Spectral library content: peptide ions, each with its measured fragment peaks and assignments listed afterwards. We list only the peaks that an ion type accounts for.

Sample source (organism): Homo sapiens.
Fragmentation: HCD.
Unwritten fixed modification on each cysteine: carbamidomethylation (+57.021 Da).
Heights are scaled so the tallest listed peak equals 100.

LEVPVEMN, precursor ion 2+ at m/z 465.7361
133.062  100 y1
169.135  11 internal-VP-CO
197.130  14 internal-VP
215.140  13 a2
229.120  3 internal-EV
233.096  2 internal-EM-CO
243.083  3 internal-EM-H2O
243.135  47 b2
247.076  9 y2-NH3
261.091  4 internal-EM
264.103  33 y2
296.198  2 internal-VPV
326.173  41 internal-EVP
342.204  13 b3
375.136  4 y3-H2O
393.146  4 y3
425.242  6 internal-EVPV
439.257  9 b4
457.214  15 internal-PVEM
492.217  2 y4
510.333  2 a5
538.328  6 b5
571.257  2 y5-H2O
572.238  3 y5-NH3
589.268  18 y5
639.378  3 a6
667.370  20 b6
688.339  5 y6
770.412  2 a7
798.410  9 b7
Confidence: very strong

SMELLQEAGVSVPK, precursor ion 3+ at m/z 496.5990
101.072  17 imm Q
102.056  21 imm E
129.066  4 internal-AG
129.103  17 y1-H2O
130.087  3 y1-NH3
147.113  11 y1
157.097  4 internal-GV
191.085  29 a2
201.087  3 internal-EA
215.139  12 internal-EL-CO
219.080  24 b2
226.119  7 internal-GVS-H2O
226.155  12 y2-H2O
228.133  2 internal-AGV
240.097  2 internal-QE-H2O
242.150  8 internal-LQ
243.134  12 internal-EL
244.130  5 internal-GVS
244.166  100 y2
258.109  13 internal-QE
261.090  2 internal-ME
343.232  6 y3
348.123  36 b3
430.266  23 y4
433.213  7 a4
443.195  9 b4-H2O
448.744  3 y9-H2O++
461.206  34 b4
529.335  4 y5
546.298  4 a5
556.282  6 b5-H2O
574.291  17 b5
586.357  49 y6
657.394  24 y7
702.354  2 b6
768.426  2 y8-H2O
786.440  20 y8
831.386  6 b7
897.461  3 y9-NH3
Confidence: very strong

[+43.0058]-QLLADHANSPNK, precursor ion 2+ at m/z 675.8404
101.071  7 imm Q
110.071  10 imm H
129.102  20 y1-H2O
130.086  7 y1-NH3
144.077  20 a1
147.113  10 y1
172.072  100 b1
199.180  5 internal-LL-CO
212.103  6 internal-PN
227.175  3 internal-LL
244.129  4 y2-NH3
261.156  9 y2
268.129  8 b2-NH3
285.156  60 b2
324.130  7 internal-ADH
341.182  6 y3-NH3
358.208  23 y3
381.213  6 b3-NH3
384.193  7 y7++
395.167  5 internal-ADHA
398.240  8 b3
410.178  5 internal-HANS
441.706  4 y8++
445.240  12 y4
477.225  9 y9++
533.767  10 y10++
559.283  13 y5
590.309  6 y11++
630.321  19 y6
667.328  4 precursor-NH3++
704.336  4 b6-NH3
721.363  3 b6
767.380  24 y7
882.407  19 y8
889.417  3 b8-NH3
906.447  3 b8
935.434  4 y9-H2O
936.420  5 y9-NH3
953.444  38 y9
976.452  3 b9-NH3
1049.506  3 y10-NH3
1066.527  23 y10
1179.612  8 y11
Confidence: very strong

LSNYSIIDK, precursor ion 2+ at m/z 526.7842
129.102  13 y1-H2O
130.086  7 y1-NH3
147.112  10 y1
173.129  60 a2
201.122  45 b2
229.119  10 internal-ID
262.138  36 y2
278.112  8 internal-NY
375.223  39 y3
460.216  8 b4-H2O
488.305  8 y4
575.339  60 y5
738.398  49 y6
852.446  92 y7
939.479  100 y8
Confidence: very strong